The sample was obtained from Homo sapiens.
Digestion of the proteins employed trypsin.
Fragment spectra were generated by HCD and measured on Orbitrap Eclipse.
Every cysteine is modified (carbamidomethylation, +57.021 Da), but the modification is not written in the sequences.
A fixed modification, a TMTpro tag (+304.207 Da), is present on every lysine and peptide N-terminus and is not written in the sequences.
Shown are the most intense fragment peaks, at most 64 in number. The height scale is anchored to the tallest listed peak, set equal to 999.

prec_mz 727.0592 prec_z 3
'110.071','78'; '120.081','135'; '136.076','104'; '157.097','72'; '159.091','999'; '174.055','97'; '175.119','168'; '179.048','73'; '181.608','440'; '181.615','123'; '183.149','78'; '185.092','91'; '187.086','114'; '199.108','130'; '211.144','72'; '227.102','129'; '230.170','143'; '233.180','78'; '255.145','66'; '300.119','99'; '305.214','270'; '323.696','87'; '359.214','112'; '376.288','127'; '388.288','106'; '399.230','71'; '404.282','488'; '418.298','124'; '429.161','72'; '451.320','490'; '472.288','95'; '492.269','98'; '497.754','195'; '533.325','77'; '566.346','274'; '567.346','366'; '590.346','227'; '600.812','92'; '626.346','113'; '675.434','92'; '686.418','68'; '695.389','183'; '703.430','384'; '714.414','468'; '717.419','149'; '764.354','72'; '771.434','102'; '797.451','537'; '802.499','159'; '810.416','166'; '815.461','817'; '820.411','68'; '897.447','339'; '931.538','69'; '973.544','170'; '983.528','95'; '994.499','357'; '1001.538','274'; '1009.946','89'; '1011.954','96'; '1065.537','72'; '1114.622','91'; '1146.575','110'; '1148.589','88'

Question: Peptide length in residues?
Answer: 13 residues long.

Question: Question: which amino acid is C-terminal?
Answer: Lysine [K].

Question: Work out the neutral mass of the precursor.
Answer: It comes to 2178.156 Da, via (m/z − 1.00728) × 3.

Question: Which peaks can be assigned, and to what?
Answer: immonium F = 120.081, immonium Y = 136.076, internal PS-28 = 157.097, immonium W = 159.091, internal PS = 185.092, internal PSD = 300.119, intact tag = 305.214, a1 = 376.288, b1 = 404.282, internal PSDE = 429.161, y1 = 451.320, y6(2+) = 497.754, y2 = 566.346, b2 = 567.346, a3 = 686.418, y3 = 695.389, b3 = 714.414, b4-18 = 797.451, y4 = 810.416, b4 = 815.461, y5 = 897.447, a5 = 973.544, b5-18 = 983.528, y6 = 994.499, b5 = 1001.538, y7 = 1065.537, b6 = 1114.622

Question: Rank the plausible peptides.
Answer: {"VYFTWLAPSDEDK": "secure"}